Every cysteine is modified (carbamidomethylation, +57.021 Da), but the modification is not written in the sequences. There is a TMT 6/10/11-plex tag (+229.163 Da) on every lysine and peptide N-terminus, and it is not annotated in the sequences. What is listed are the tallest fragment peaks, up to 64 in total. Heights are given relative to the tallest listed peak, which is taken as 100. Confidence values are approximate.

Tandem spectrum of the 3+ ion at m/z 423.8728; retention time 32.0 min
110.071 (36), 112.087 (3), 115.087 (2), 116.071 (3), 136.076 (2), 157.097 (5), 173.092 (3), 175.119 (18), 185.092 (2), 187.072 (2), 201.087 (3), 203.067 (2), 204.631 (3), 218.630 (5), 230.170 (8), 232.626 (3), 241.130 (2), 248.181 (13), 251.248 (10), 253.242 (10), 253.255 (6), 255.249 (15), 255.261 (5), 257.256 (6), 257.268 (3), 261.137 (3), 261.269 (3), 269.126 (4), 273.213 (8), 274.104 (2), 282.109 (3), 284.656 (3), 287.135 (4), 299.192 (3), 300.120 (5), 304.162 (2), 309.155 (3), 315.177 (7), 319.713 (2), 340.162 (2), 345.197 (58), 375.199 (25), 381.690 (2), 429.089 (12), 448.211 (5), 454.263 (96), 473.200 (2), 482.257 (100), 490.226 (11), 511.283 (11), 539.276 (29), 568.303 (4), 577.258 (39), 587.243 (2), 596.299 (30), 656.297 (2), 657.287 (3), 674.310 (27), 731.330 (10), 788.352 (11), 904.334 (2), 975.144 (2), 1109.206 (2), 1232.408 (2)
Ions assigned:
* 175.119 = y1
* 304.162 = y2
* 375.199 = y3
* 490.226 = y4
* 577.258 = y5
* 674.310 = y6
* 731.330 = y7
* 788.352 = y8
* 345.197 = b1
* 482.257 = b2
* 539.276 = b3
* 596.299 = b4
* 448.211 = b7 2+
* 287.135 = y2-NH3
* 473.200 = y4-NH3
* 656.297 = y6-H2O
* 657.287 = y6-NH3
* 232.626 = b2-H2O 2+
* 261.137 = b3-H2O 2+
* 381.690 = b6-H2O 2+
* 454.263 = a2
* 511.283 = a3
* 568.303 = a4
* 157.097 = int(PS-CO)
* 173.092 = int(AE-CO)
* 185.092 = int(PS)
* 187.072 = int(DA)
* 201.087 = int(AE)
* 203.067 = int(SD)
* 274.104 = int(SDA)
* 282.109 = int(PSD-H2O)
* 300.120 = int(PSD)
* 110.071 = imm(H)
* 112.087 = imm(R-NH3)
* 230.170 = tag ion
Peptide call: N[+0.9840]HGGPSDAER
Probability: 99%
Error: +1.4 ppm; Intensity explained: 80%; Protein match: Superoxide dismutase [Cu-Zn] (A0A3Q2EED7); Position in protein: 71-80; Neutral mass: 1268.597 Da; Order taken from the database: none

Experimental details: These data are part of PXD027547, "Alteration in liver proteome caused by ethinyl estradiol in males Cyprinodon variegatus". Sample organism: Cyprinodon variegatus. Digestion: trypsin. The measurements were made on LTQ Orbitrap Elite.